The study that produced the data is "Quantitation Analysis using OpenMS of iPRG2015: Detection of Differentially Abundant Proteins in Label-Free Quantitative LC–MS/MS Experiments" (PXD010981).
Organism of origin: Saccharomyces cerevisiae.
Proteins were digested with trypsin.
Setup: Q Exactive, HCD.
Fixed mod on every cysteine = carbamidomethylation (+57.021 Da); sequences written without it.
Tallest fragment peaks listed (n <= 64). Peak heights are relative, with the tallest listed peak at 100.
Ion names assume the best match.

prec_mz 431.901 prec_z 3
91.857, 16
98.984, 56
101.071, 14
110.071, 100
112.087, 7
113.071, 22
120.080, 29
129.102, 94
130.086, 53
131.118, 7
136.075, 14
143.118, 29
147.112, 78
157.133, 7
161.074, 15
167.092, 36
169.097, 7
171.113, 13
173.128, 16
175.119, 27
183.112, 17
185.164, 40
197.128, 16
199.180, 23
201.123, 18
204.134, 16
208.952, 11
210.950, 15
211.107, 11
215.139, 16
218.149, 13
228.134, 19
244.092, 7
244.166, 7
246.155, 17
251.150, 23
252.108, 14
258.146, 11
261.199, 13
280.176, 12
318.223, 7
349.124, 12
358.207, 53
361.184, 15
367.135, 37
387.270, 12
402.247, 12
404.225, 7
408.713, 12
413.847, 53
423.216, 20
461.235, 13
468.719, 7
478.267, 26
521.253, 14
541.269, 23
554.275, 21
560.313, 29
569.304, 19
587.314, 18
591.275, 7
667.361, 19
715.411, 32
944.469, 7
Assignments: 147.112 is y1 +K, 715.411 is y6, 358.207 is y6^2+, 944.469 is y8 +ND, 541.269 is y9^2+ +H, 361.184 is y9^3+, 129.102 is y1-H2O, 130.086 is y1-NH3, 185.164 is a2, 367.135 is int(HND), 569.304 is int(PSRLD), 110.071 is imm. H, 112.087 is imm. R-NH3
Ranked matches: {"VLHNDPSRLDK": "90%"}
Modifications: none; Molecular formula: C55H92N18O18; Monoisotopic mass: 1292.6837 Da; Share of listed intensity explained: 39%; Bonds covered: 4 of 10; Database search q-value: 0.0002; Protein: Actin-related protein 2 (ARP2, P32381); Species: Saccharomyces cerevisiae; Measured neutral mass: 1292.681 Da